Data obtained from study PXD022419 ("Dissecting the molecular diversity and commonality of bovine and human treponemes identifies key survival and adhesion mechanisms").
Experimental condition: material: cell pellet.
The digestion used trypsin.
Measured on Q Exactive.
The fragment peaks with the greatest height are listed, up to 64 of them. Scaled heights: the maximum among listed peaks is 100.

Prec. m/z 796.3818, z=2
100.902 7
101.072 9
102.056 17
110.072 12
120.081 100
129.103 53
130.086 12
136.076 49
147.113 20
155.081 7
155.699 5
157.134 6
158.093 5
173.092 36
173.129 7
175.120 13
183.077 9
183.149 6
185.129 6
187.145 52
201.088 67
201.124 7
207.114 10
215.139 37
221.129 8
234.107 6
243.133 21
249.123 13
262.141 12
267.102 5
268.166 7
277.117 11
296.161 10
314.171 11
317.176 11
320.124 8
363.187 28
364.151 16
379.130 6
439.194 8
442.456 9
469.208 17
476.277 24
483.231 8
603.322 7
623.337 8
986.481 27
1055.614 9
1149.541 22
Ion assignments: 147.113 is y1 | 262.141 is y2 | 363.187 is y3 | 476.277 is y4 | 623.337 is y5 | 986.481 is y8 | 1149.541 is y9 | 201.088 is b2 | 314.171 is b3 | 129.103 is y1-H2O | 130.086 is y1-NH3 | 183.077 is b2-H2O | 296.161 is b3-H2O | 102.056 is a1 | 173.092 is a2 | 157.134 is internal-AI-CO | 185.129 is internal-AI | 187.145 is internal-LT-CO | 215.139 is internal-LT | 243.133 is internal-IE | 249.123 is internal-FE-CO | 277.117 is internal-FE | 364.151 is internal-SFE | 120.081 is F immonium | 136.076 is Y immonium
Likeliest peptide: EAIEYSFEFLTDK
Estimated probability: 99%
Lower-ranked matches: none
From protein: Alanine--tRNA ligase (alaS, A0A0B7GYM9)
Location: 103-115
Order not fixed by the main ion series: E1-A2, S6-E8